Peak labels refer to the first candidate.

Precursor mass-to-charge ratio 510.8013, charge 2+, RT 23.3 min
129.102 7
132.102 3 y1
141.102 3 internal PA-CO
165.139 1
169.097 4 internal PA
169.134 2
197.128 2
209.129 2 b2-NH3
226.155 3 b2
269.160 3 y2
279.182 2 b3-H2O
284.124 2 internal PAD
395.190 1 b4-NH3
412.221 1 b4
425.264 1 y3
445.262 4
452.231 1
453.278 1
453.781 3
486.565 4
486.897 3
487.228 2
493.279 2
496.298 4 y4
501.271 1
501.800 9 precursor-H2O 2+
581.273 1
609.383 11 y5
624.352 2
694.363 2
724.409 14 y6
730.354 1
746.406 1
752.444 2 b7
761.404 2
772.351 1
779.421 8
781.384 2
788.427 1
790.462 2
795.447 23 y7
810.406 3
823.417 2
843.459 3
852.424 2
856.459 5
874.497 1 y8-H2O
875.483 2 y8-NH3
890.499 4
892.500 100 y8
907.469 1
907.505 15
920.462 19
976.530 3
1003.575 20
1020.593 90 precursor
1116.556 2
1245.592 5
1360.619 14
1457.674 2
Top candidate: KPADLARHL (confidence 0.99)
Modified residues: none
Molecular formula: C45H77N15O12
Calculated mass: 1019.5876 Da
Precursor mass error: +0.4 ppm
Bond coverage: 8 of 8
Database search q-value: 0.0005
From protein: Rab3 GTPase-activating protein catalytic subunit (RAB3GAP1, Q15042)
Species: Homo sapiens
Measured neutral mass: 1019.588 Da
Order not shown by the fragments: none

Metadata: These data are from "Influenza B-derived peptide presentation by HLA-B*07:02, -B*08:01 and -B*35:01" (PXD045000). The specimen is from Homo sapiens. The sample: strain: C1R.B*07:02; material: B-lymphoblastoid cells; genotype: transfected with HLA-B*07:02; treatment: uninfected; extract: HLA class I peptides immunopurified with W6/32 antibody; fraction: pool 2. Digestion enzyme: none used. Data were collected on Q Exactive.